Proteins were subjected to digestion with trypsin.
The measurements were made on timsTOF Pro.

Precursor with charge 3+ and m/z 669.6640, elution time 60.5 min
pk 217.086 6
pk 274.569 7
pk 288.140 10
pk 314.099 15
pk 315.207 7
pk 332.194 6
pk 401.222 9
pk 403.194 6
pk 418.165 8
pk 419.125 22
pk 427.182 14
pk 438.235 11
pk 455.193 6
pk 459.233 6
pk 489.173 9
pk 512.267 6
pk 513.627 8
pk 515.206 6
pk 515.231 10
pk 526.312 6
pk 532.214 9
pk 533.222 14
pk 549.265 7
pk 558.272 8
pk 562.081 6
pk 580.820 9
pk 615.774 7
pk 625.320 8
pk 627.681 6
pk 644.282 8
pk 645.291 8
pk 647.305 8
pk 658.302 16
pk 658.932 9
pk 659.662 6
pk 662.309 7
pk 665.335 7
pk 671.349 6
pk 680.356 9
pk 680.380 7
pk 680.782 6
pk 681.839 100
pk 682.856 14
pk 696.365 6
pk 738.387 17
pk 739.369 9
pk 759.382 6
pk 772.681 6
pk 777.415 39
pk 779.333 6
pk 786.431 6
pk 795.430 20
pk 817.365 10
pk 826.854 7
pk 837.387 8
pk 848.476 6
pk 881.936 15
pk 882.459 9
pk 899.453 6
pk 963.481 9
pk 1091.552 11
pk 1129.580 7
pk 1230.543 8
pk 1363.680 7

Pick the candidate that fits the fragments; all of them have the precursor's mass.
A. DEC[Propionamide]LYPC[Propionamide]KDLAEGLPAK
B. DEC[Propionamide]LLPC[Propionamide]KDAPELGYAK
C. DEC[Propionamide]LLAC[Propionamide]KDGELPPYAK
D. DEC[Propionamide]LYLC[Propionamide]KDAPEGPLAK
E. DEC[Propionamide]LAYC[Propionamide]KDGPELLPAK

Choose B, DEC[Propionamide]LLPC[Propionamide]KDAPELGYAK. A count of matched b and y ions gives 5 for A, 13 for B, 6 for C, 4 for D and 5 for E.

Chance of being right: 0.99
Ion assignments: 438.235 = y4, 680.356 = y6, 777.415 = y7, 963.481 = y9, 1091.552 = y10, 681.839 = y12++, 738.387 = y13++, 881.936 = y15++, 419.125 = b3, 532.214 = b4, 645.291 = b5, 1230.543 = b10, 615.774 = b10++, 217.086 = a2, 401.222 = int. C[Propionamide]LL, 515.231 = int. PC[Propionamide]KD